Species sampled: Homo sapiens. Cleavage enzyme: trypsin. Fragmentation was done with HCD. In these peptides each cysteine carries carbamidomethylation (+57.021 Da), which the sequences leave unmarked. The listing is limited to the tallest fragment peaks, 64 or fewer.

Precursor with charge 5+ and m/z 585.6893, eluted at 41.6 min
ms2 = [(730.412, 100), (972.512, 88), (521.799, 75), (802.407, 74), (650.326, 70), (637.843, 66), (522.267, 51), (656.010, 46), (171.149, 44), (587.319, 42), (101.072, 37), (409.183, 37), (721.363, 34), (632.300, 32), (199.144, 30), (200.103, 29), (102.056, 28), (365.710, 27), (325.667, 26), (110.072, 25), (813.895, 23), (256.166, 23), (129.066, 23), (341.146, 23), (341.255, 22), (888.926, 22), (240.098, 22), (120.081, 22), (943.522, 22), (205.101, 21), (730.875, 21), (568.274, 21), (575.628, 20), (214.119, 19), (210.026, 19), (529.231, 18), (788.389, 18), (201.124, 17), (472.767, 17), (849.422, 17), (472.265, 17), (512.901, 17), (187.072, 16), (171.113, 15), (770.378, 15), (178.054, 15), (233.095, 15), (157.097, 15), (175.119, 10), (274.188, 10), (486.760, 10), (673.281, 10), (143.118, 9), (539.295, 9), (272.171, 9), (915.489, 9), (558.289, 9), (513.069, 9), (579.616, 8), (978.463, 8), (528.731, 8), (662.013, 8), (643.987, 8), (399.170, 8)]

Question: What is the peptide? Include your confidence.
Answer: HAAELQAQEGLSNDGETMVNVPHIHAR
Probability: 99%
Lower-ranked matches: n/a

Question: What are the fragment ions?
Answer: immonium Q at 101.072 | immonium E at 102.056 | immonium H at 110.072 | int GL-CO at 143.118 | int GL at 171.113 | y1 at 175.119 | int EG at 187.072 | int QA at 200.103 | int LS at 201.124 | int TM-CO at 205.101 | int VN at 214.119 | int TM at 233.095 | b6++ at 325.667 | y6++ at 365.710 | b4 at 409.183 | y8++ at 472.265 | y8++ isotope at 472.767 | y9++ at 521.799 | b5 at 522.267 | y10++ at 587.319 | y11++ at 637.843 | b6 at 650.326 | b7 at 721.363 | y6 at 730.412 | y13++ at 730.875 | y14++ at 788.389 | b8 at 849.422 | y16++ at 888.926 | y8 at 943.522 | b9 at 978.463

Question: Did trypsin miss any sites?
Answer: There are none.

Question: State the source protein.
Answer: DNA helicase MCM8 (MCM8, Q9UJA3), residues 171 to 197.

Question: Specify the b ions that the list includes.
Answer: b4, b5, b6, b7, b8 and b9.